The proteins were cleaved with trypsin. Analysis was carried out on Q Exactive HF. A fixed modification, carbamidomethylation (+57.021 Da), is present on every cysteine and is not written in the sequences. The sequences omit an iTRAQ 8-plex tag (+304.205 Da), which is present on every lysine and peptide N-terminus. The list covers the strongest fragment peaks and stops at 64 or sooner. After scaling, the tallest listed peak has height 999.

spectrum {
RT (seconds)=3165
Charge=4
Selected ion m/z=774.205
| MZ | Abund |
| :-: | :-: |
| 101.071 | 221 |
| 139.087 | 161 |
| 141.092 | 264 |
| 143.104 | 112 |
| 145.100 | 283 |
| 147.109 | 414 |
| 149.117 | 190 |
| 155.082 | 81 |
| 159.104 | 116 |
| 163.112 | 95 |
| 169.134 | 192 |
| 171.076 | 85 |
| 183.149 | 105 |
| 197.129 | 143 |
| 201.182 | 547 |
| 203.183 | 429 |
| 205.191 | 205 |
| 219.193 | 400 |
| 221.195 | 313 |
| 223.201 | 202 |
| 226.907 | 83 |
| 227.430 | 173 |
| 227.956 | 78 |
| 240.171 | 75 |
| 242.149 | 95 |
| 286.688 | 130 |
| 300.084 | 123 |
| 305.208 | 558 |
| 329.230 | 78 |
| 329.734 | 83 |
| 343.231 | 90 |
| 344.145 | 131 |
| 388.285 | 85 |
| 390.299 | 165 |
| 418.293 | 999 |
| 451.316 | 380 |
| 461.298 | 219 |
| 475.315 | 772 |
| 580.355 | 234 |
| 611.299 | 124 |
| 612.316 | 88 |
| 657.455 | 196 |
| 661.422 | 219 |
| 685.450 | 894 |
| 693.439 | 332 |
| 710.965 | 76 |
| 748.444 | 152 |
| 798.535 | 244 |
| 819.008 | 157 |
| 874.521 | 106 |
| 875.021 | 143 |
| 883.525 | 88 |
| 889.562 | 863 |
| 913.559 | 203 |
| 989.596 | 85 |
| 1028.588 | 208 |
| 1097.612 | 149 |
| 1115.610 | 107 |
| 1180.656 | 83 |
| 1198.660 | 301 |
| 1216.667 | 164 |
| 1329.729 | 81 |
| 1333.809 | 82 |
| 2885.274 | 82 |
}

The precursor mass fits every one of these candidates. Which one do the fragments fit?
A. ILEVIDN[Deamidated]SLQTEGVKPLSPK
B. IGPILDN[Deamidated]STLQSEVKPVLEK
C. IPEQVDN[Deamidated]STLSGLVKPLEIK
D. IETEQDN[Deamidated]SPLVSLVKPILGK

Answer: B
A count of matched b and y ions gives 2 for A, 14 for B, 3 for C and 3 for D.

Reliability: 99%
Peak identities: imm. Q = 101.071, int. GP = 155.082, int. PV-CO = 169.134, int. PV = 197.129, int. LQ = 242.149, cleaved tag = 305.208, int. LDN[Deamidated] = 344.145, a(1) = 390.299, b(1) = 418.293, y(1) = 451.316, b(2) = 475.315, y(2) = 580.355, a(4) = 657.455, b(4) = 685.450, y(3) = 693.439, y(7)²⁺ = 710.965, int. SEVK = 748.444, b(5) = 798.535, y(9)²⁺ = 819.008, y(10)-NH3²⁺ = 874.521, y(10)-NH3²⁺+i = 875.021, y(5) = 889.562, b(6) = 913.559, b(7) = 1028.588, b(8)-H2O = 1097.612, b(8) = 1115.610, b(9)-H2O = 1198.660, b(9) = 1216.667